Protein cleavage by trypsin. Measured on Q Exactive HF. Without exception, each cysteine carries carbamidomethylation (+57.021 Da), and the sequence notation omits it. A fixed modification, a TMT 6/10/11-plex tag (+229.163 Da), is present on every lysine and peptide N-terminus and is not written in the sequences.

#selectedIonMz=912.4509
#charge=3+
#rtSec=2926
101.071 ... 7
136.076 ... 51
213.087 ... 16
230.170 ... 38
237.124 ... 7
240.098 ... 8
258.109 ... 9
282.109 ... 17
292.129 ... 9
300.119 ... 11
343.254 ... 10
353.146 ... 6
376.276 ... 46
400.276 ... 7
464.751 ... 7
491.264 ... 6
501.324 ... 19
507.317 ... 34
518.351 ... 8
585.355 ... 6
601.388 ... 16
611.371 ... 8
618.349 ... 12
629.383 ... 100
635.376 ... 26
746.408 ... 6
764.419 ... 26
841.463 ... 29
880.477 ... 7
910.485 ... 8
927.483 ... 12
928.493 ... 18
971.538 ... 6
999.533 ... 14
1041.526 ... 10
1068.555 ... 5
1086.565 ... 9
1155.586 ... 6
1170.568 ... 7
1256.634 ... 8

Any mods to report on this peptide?
No modification to report.

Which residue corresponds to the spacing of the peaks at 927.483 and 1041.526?
They sit 114.043 apart, and that matches asparagine (N) (residue mass 114.043).

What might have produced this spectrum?
LGTQPDSASSTYQENYEQMK, 0.99

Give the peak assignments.
  376.276 y1
  507.317 y2
  635.376 y3
  764.419 y4
  927.483 y5
  1041.526 y6
  1170.568 y7
  343.254 b1
  400.276 b2
  501.324 b3
  629.383 b4
  841.463 b6
  928.493 b7
  999.533 b8
  1086.565 b9
  618.349 y3-NH3
  746.408 y4-H2O
  611.371 b4-H2O
  910.485 b7-H2O
  1068.555 b9-H2O
  1155.586 b10-H2O
  1256.634 b11-H2O
  601.388 a4
  971.538 a8
  213.087 PD internal
  240.098 QE-H2O internal
  258.109 QE internal
  282.109 PDS-H2O internal
  292.129 YQ internal
  300.119 PDS internal
  101.071 immonium Q
  136.076 immonium Y
  230.170 tag ion

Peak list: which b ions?
b1, b2, b3, b4, b6, b7, b8 and b9.

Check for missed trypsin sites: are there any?
No missed sites.

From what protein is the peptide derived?
Methylcrotonoyl-CoA carboxylase beta chain, mitochondrial (Mccc2, Q3ULD5), residues 31 to 50.